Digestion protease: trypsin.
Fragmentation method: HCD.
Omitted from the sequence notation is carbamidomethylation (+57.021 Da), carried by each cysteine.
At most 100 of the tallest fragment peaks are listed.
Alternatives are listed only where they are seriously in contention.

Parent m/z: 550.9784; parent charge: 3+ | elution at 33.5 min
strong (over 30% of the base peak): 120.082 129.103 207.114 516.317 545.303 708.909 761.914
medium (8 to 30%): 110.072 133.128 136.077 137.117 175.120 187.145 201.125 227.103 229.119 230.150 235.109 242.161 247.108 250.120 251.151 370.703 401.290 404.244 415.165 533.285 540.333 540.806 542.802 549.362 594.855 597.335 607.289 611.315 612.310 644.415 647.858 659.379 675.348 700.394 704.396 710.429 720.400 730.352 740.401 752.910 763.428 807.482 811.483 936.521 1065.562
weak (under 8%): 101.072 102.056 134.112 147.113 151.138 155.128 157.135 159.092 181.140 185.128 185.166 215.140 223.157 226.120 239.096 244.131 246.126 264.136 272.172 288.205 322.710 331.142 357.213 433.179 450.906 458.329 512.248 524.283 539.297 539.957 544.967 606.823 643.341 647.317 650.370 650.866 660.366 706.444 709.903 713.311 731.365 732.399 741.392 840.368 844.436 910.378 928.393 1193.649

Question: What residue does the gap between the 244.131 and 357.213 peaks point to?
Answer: Subtraction gives 113.082, which matches the residue mass of leucine or isoleucine (L/I) (113.084).

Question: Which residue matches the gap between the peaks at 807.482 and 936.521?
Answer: The spacing of 129.039 matches glutamate (E), whose residue mass is 129.043.

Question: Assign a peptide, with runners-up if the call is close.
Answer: KDITKEEYKDILR (secure, 99%)

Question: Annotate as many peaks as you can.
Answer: 761.914 y12²⁺, 545.303 parent-NH3³⁺, 516.317 y4, 647.858 y10²⁺, 704.396 y11²⁺, 136.077 Imm-Y, 401.290 y3, 175.120 y1, 1065.562 y8, 644.415 y5, 807.482 y6, 404.244 y6²⁺, 936.521 y7, 597.335 y9²⁺, 227.103 b2-NH3, 533.285 y8²⁺, 752.910 y12-H2O²⁺, 226.120 b2-H2O, 244.131 b2, 102.056 Imm-E, 288.205 y2, 322.710 y5²⁺, 1193.649 y9, 524.283 y8-H2O²⁺, 357.213 b3

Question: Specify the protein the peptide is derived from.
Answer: Splicing factor, arginine/serine-rich 19 (SCAF1, Q9H7N4), residues 1232 to 1244.

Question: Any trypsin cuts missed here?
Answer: No cut occurred after K1, K5 and K9, so the count is 3.